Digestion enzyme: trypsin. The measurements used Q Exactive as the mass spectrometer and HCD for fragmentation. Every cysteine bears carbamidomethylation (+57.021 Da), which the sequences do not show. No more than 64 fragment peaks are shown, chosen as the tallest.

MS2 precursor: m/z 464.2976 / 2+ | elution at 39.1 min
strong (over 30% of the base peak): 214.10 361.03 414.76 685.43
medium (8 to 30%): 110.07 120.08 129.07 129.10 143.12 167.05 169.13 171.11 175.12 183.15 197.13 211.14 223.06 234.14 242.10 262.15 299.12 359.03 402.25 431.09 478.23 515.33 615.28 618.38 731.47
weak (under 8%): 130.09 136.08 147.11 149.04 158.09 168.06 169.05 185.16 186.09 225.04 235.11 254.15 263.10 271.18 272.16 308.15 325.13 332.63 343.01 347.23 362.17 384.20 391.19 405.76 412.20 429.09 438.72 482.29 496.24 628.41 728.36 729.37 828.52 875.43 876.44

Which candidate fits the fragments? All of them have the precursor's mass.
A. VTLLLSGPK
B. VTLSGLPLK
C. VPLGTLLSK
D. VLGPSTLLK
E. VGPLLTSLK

VPLGTLLSK (C).

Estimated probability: 0.99
Identified fragments: 129.10 (y_1-H2O), 130.09 (y_1-NH3), 147.11 (y_1), 169.13 (a_2), 197.13 (b_2), 234.14 (y_2), 347.23 (y_3), 405.76 (y_8-H2O++), 414.76 (y_8++), 618.38 (y_6), 731.47 (y_7), 828.52 (y_8)